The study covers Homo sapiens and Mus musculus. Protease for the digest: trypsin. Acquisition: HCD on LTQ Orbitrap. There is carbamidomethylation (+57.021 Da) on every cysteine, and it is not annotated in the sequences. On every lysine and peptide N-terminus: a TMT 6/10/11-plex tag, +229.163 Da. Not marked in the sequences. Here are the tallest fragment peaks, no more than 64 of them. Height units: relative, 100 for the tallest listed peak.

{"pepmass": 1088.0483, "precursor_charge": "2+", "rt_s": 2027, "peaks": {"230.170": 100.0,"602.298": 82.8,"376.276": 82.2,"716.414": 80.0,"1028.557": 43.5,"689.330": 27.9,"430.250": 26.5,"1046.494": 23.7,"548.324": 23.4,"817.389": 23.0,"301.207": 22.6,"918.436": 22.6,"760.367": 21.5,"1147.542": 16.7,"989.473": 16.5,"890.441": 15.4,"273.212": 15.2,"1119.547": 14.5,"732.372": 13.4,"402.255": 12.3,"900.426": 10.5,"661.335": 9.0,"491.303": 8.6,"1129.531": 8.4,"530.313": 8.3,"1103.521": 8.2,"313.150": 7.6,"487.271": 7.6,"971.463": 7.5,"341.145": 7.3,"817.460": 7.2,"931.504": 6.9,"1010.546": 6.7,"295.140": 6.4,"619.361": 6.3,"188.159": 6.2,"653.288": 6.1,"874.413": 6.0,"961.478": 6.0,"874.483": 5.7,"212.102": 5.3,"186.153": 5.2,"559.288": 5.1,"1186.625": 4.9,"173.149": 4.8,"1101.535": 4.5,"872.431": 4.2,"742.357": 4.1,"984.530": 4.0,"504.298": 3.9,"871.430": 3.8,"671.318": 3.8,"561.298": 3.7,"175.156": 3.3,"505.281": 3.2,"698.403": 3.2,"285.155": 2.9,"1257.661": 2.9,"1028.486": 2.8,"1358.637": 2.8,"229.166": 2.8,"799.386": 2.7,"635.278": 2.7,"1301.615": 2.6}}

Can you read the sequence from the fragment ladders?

For the precursor at m/z 1088.0483 in charge state 2+, the neutral mass is 2174.082 Da.

The y ladder begins at 19.018 (water plus a proton) and is read from the C-terminus:
y1 376.276: +357.258 = K(+229.16)
y2 491.303: +115.027 = D
y3 548.324: +57.021 = G
y4 619.361: +71.037 = A
y5 716.414: +97.053 = P
y6 817.460: +101.046 = T
y7 874.483: +57.023 = G
y8 931.504: +57.021 = G
y9 1028.557: +97.053 = P
y11 1186.625: +158.068 = a gap, perhaps A + S, or G + T
y12 1257.661: +71.036 = A
Intact peptide (MH+) less the final y ion: 917.43 = a gap (residues unknown)

b ladder as read from the N-terminus, with a proton (1.007) as the base:
b1 301.207: +300.200 = A with the terminal +229.16
b2 430.250: +129.043 = E
b3 487.271: +57.021 = G
b4 602.298: +115.027 = D
b5 689.330: +87.032 = S
b6 760.367: +71.037 = A
b7 817.389: +57.022 = G
b8 918.436: +101.047 = T
b9 989.473: +71.037 = A
b10 1046.494: +57.021 = G
b11 1147.542: +101.048 = T
b13 1301.615: +154.073 = a gap, perhaps G + P
b14 1358.637: +57.022 = G

With a calculated mass of 2174.086 Da, AEGDSAGTAGTPGGTPAGDK is the matched peptide.

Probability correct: 99%
Assigned peaks: 212.102: int(PGG); 230.170: intact tag; 273.212: a_1; 301.207: b_1; 313.150: int(GTPG); 341.145: int(PAGD); 376.276: y_1; 402.255: a_2; 430.250: b_2; 487.271: b_3; 491.303: y_2; 530.313: y_3-H2O; 548.324: y_3; 602.298: b_4; 619.361: y_4; 661.335: a_5; 671.318: b_5-H2O; 689.330: b_5; 698.403: y_5-H2O; 716.414: y_5; 732.372: a_6; 742.357: b_6-H2O; 760.367: b_6; 817.389: b_7; 817.460: y_6; 874.483: y_7; 890.441: a_8; 900.426: b_8-H2O; 918.436: b_8; 931.504: y_8; 961.478: a_9; 971.463: b_9-H2O; 989.473: b_9; 1010.546: y_9-H2O; 1028.486: b_10-H2O; 1028.557: y_9; 1046.494: b_10; 1119.547: a_11; 1129.531: b_11-H2O; 1147.542: b_11; 1186.625: y_11; 1257.661: y_12; 1301.615: b_13; 1358.637: b_14